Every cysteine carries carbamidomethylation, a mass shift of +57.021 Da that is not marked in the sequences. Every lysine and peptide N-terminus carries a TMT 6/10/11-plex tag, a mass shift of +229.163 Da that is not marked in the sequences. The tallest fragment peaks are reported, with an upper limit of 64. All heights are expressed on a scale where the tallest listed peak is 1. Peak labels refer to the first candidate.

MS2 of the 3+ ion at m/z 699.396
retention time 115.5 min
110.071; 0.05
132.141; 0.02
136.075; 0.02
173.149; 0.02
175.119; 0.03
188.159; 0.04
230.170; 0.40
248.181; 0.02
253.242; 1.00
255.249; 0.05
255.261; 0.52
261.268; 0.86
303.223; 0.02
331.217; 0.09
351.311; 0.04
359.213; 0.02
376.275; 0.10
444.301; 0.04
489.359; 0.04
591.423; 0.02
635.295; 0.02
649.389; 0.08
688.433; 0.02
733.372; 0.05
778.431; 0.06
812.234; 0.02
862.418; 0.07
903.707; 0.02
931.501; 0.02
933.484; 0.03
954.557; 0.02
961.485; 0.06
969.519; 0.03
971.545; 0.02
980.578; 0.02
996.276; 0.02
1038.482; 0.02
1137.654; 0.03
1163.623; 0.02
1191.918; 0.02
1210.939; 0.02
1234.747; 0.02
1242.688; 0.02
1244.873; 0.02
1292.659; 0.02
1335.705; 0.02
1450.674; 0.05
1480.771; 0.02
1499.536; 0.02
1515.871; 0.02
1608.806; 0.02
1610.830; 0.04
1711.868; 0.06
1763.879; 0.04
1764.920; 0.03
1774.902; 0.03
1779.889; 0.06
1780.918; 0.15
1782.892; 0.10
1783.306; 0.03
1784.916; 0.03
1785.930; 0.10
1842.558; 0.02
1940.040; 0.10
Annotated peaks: 230.170: intact tag, 376.275: y1, 331.217: b1, 649.389: y3, 862.418: b5, 778.431: y4, 961.485: b6, 733.372: b4, 444.301: b2, 489.359: y2, 933.484: a6, 303.223: a1, 1234.747: y6
Call: TLCEEVKECLK
Conf.: 0.90
Other possibilities: none close
Cleavages seen: 9 of 10
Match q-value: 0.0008
Order not fixed by the main ion series: C3-E4

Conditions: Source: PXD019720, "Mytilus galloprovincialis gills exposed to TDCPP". The sample analysed here came from Mytilus galloprovincialis. The sample: run type: fraction series; material: gills; mixed conditions: control, solvent control (acetone) and TDCPP 10 µg/L at 7 and 28 days; extract: high pH reversed-phase peptide fraction; fraction: fraction 4. The peptides come from proteins digested with trypsin. Spectra were acquired on LTQ Orbitrap Elite.